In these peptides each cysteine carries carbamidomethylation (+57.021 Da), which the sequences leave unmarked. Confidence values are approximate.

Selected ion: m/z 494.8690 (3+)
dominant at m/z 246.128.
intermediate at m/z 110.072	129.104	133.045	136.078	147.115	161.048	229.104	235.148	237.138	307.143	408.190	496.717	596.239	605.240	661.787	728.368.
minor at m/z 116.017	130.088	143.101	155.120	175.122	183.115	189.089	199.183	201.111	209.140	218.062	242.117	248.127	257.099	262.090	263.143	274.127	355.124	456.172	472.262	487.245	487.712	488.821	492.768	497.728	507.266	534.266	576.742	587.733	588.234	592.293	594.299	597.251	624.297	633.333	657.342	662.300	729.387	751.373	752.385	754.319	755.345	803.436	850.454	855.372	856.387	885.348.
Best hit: CIGCHTCSVTCK
Chance of being right: 0.99
PTMs: only the fixed ones
Elemental formula: C56H95N19O20S4
Error: -2.1 ppm
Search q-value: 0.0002
Residues whose order the peaks leave open: none
Peak annotations: 246.128 a2 | 605.240 y10(2+) | 133.045 a1 | 110.072 Imm-H | 129.104 y1-H2O | 496.717 y8(2+) | 408.190 y3 | 307.143 y2 | 596.239 y10-H2O(2+) | 147.115 y1 | 661.787 y11(2+) | 855.372 y7 | 130.088 y1-NH3 | 487.712 y8-H2O(2+) | 754.319 y6 | 594.299 y5 | 274.127 b2 | 576.742 y9(2+) | 507.266 y4

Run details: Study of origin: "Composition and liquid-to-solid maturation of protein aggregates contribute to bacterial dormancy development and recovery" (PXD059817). Sample from Escherichia coli. Sample details: material: cells; extract: insoluble protein aggregates (detergent-washed pellet). The peptides come from proteins digested with trypsin. Run on Q Exactive HF.